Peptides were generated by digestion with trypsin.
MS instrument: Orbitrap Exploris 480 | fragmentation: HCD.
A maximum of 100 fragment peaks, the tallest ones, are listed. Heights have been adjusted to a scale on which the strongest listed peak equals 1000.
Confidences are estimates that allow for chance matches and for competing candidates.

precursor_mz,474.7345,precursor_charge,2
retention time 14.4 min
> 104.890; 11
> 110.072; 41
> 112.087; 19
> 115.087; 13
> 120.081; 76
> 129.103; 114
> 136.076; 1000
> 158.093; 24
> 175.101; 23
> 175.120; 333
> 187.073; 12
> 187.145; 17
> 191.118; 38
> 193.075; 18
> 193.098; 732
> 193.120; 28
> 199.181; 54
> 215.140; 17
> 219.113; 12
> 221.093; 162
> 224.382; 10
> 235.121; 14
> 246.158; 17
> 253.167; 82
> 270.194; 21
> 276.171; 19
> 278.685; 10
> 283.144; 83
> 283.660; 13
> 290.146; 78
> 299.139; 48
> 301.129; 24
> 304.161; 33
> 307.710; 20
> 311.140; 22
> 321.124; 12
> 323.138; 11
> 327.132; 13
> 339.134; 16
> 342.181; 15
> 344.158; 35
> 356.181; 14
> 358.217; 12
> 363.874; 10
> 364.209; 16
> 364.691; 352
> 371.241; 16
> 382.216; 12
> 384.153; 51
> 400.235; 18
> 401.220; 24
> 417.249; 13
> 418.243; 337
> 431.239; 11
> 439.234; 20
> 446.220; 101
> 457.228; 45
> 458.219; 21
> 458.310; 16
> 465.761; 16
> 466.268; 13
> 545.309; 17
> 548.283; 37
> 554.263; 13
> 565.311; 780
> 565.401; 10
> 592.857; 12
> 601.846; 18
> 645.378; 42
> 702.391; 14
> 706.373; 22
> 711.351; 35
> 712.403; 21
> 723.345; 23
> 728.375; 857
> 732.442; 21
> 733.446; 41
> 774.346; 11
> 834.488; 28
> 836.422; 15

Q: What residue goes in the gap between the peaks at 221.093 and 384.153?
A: Observed difference: 163.060. Matching residue: tyrosine (Y). Residue mass: 163.063.

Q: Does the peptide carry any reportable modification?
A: No, there is none to report.

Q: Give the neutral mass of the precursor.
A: A neutral mass of 947.454 Da follows from (m/z − 1.00728) × 2.

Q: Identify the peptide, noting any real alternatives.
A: GYYFKDR
Probability correct: 99%

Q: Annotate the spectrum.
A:
112.087	imm. R-NH3
120.081	imm. F
136.076	imm. Y
158.093	y1-NH3
175.120	y1
193.098	a2
221.093	b2
276.171	int(FK)
283.144	int(YF-CO)
290.146	y2
311.140	int(YF)
356.181	y5-NH3++
364.691	y5++
384.153	b3
400.235	y3-H2O
401.220	y3-NH3
418.243	y3
439.234	int(YFK)
446.220	y6++
548.283	y4-NH3
554.263	int(YFKD)
565.311	y4
711.351	y5-NH3
728.375	y5
774.346	b6

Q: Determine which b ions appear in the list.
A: b2, b3 and b6.

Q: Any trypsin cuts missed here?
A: The peptide has 1, after K5.